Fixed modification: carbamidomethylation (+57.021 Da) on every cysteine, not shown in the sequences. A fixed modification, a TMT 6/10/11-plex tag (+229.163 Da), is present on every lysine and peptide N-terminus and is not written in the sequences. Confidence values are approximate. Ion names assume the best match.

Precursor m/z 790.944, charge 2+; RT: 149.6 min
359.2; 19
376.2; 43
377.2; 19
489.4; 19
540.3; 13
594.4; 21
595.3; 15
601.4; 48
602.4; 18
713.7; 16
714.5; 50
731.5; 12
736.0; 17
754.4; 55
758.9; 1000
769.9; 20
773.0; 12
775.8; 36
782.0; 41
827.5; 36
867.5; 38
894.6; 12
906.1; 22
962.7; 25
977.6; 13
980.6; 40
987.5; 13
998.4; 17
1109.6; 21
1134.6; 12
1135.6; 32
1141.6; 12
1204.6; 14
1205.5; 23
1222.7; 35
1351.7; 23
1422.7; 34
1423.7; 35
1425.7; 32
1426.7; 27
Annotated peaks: y1 = 376.2, y3 = 594.4, b3 = 601.4, b3 isotope = 602.4, b4 = 714.5, y4 = 754.4, precursor-H2O 2+ = 782.0, b5 = 827.5, y5 = 867.5, y6 = 980.6, b6 = 987.5, y7 = 1109.6, b8 = 1205.5, y8 = 1222.7
Hits: {"ELELLCSMK": "firm, 99%"}
PTMs: only the fixed ones
Calculated monoisotopic mass: 1579.8719 Da
Matched intensity: 24%
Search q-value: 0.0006
Protein match: Probable E3 ubiquitin-protein ligase HECTD4 (HECTD4, Q9Y4D8)
Residues: 999-1007
Species: Homo sapiens
Observed mass: 1579.873 Da
Residues the ladder does not order: S7-M8

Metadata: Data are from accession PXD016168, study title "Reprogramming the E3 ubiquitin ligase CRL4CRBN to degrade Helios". The sample originates from Homo sapiens. Recorded for this sample: run type: fraction series; strain: Jurkat; material: cells; health: T-cell acute lymphoblastic leukemia cell line; time: 4 hours; tmt channels: vehicle (DMSO) x3, ALV1 1 µM, ALV2 1 µM; fraction: 5. The peptides result from digestion with trypsin. The mass spectrometer used was Orbitrap Fusion Lumos, with CID as the fragmentation method. Low-resolution MS/MS; allow 0.5 m/z on fragment masses.